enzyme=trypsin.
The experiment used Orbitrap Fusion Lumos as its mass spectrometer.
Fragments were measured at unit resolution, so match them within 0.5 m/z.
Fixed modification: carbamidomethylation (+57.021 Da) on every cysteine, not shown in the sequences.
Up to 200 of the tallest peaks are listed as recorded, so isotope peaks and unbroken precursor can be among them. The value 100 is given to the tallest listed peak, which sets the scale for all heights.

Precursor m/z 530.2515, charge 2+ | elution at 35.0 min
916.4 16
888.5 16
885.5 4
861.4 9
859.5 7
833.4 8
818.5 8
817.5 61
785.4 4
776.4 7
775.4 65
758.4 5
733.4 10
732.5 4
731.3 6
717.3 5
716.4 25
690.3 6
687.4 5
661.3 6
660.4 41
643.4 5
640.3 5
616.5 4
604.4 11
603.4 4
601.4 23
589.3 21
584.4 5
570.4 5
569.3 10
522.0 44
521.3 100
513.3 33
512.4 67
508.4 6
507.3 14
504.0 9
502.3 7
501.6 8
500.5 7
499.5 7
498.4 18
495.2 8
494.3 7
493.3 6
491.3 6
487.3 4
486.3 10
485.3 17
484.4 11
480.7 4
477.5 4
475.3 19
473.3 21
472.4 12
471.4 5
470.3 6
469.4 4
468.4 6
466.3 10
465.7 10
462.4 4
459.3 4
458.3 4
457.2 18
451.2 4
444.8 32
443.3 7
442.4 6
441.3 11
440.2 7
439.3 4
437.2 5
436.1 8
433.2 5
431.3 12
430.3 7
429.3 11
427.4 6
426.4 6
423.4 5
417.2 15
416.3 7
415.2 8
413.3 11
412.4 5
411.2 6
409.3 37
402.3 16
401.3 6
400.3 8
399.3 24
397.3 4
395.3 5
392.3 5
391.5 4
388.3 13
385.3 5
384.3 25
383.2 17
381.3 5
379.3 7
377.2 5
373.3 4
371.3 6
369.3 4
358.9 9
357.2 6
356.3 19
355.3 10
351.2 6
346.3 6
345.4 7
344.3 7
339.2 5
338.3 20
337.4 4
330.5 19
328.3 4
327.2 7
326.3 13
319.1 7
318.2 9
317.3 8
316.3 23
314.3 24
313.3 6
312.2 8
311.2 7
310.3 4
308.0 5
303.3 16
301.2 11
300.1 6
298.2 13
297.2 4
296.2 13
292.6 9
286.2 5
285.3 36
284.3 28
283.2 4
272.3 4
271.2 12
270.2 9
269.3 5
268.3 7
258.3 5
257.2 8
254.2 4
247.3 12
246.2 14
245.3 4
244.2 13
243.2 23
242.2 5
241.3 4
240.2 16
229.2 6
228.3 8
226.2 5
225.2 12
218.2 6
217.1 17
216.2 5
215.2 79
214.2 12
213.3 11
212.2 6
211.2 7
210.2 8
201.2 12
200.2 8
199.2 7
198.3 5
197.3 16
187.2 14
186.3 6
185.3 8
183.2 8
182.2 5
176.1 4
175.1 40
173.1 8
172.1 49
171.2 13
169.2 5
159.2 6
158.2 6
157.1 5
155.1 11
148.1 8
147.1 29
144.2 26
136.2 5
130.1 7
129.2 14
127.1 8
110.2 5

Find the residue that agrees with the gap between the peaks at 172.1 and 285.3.
Observed difference: 113.2. Matching residue: leucine or isoleucine (L/I). Residue mass: 113.1.

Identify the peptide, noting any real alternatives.
GNLDANHYR, probability 99%

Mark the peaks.
y1 = 175.1, y2 = 338.3, y3 = 475.3, y4 = 589.3, y5 = 660.4, y6 = 775.4, y6 2+ = 388.3, y7 = 888.5, y7 2+ = 444.8, b2 = 172.1, b3 = 285.3, y3-H2O = 457.2, b2-NH3 = 155.1, b4-NH3 = 383.2, a2 = 144.2, a3 = 257.2, precursor-H2O 2+ = 521.3, Imm-H = 110.2, Imm-Y = 136.2, y5 isotope = 661.3, y6 isotope = 776.4

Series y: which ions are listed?
y1, y2, y3, y4, y5, y6 and y7.

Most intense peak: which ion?
m/z 521.3 is precursor-H2O 2+: the whole peptide after loss of water.

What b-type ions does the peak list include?
b2 and b3.

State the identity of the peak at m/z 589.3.
Ion y4 is the peak at m/z 589.3: the last 4 residues (NHYR), charge 1+.